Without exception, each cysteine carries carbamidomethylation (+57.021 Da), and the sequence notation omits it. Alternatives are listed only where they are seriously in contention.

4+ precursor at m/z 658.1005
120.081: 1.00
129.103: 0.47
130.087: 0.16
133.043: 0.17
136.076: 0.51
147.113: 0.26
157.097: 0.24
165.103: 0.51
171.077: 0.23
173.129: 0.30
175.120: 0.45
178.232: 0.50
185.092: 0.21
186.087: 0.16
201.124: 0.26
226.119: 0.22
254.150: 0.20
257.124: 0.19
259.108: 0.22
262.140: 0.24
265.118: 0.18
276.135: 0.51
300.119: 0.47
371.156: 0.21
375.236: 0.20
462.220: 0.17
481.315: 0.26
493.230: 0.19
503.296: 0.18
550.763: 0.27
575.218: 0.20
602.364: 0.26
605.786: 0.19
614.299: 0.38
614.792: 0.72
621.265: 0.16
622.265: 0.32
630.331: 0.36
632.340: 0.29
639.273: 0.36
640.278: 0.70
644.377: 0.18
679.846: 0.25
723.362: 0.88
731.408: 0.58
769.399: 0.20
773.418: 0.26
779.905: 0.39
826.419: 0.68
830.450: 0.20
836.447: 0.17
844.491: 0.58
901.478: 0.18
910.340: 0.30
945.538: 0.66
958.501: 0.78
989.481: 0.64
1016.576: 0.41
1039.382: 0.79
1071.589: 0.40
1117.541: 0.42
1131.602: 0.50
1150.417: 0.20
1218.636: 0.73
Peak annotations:
ion	m/z
y1	175.120
y3	375.236
y5	632.340
y6	769.399
y7	826.419
y8	989.481
y9	1117.541
y11^2+	679.846
y12^2+	723.362
y13^2+	779.905
y14^2+	836.447
b5	481.315
b6	644.377
b7	773.418
b8	830.450
b9	958.501
b10	1071.589
y9-NH3^2+	550.763
y10-H2O^2+	614.299
y10-NH3^2+	614.792
PGV internal	254.150
Imm-Y	136.076
Top candidate: KPGVVYEGQLISIQQYGHQEVTR - near certain, 99%
Modifications: none
Formula: C117H185N33O36
Error: +2.6 ppm
Source protein: Fibronectin (FN1, P02751)
Position in protein: 672-694
Taxon: Homo sapiens
Measured neutral mass: 2628.373 Da

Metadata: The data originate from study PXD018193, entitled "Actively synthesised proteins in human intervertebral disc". Sampled organism(s): Homo sapiens. Recorded for this sample: material: nucleus pulposus; treatment: ex vivo explant culture with heavy arginine and lysine in hypoxia (1% oxygen); time: 7 days; medium: arginine- and lysine-free alpha-MEM with 10% dialysed FBS, Arg6 and Lys4. Protease: trypsin. These are HCD spectra acquired on Orbitrap Fusion Lumos.